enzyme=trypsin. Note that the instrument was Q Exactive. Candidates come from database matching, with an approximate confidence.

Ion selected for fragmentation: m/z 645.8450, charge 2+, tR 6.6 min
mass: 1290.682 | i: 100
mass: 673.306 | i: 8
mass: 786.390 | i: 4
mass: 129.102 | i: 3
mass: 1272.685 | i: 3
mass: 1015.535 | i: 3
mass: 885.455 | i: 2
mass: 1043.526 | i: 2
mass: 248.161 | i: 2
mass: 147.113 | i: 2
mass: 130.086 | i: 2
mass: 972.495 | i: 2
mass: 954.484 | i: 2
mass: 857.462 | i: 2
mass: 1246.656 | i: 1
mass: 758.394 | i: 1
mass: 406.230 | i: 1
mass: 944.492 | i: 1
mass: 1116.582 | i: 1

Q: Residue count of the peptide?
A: 11 residues in total.

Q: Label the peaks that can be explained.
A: y1-H2O at 129.102, y1-NH3 at 130.086, y1 at 147.113, y2 at 248.161, y4 at 406.230, b5 at 673.306, a6 at 758.394, b6 at 786.390, a7 at 857.462, b7 at 885.455, a8 at 944.492, b8-H2O at 954.484, b8 at 972.495, a9 at 1015.535, b9 at 1043.526, precursor at 1290.682

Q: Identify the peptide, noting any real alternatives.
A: TWRNDLVSATK (confidence 99%)

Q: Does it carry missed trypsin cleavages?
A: Total missed: 1 (after R3).